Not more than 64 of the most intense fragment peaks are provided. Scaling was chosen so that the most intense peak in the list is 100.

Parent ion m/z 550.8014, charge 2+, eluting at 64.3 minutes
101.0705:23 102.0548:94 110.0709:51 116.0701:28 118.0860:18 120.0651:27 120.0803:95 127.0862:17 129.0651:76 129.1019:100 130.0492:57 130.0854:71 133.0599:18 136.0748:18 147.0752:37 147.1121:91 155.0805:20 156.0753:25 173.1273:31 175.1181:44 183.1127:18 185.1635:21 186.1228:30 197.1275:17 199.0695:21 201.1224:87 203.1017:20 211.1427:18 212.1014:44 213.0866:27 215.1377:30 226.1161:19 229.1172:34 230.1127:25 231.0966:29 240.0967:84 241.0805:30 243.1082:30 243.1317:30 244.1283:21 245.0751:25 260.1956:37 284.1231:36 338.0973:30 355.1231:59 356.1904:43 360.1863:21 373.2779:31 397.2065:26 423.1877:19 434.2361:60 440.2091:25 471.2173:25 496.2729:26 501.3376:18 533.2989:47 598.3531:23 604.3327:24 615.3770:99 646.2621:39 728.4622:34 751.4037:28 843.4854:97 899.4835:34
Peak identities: imm. Q at 101.0705, a1 at 102.0548, y1-H2O at 129.1019, y1-NH3 at 130.0854, y1 at 147.1121, a2 at 230.1127, b2-H2O at 240.0967, b2-NH3 at 241.0805, y2 at 260.1956, b3-H2O at 355.1231, int(INQ) at 356.1904, y3 at 373.2779, int(QDIN) at 471.2173, y4 at 501.3376, y5-NH3 at 598.3531, y5 at 615.3770, y6 at 728.4622, y7 at 843.4854
Best hit: EQDINQLLK (99%)
Modified residues: none
Bond coverage: 7 of 8
Species: Blautia producta

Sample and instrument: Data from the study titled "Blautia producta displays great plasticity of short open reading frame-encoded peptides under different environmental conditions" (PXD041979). The material is from Blautia producta ATCC 27340 = DSM 2950. Recorded for this sample: strain: DSM 2950; genome: CP039126; material: cells; time: exponential phase; medium: YCFA; extract: low-molecular-weight fraction, basic depletion (ACN/TEAB). Peptides were produced with trypsin as the protease. Dissociation method: HCD.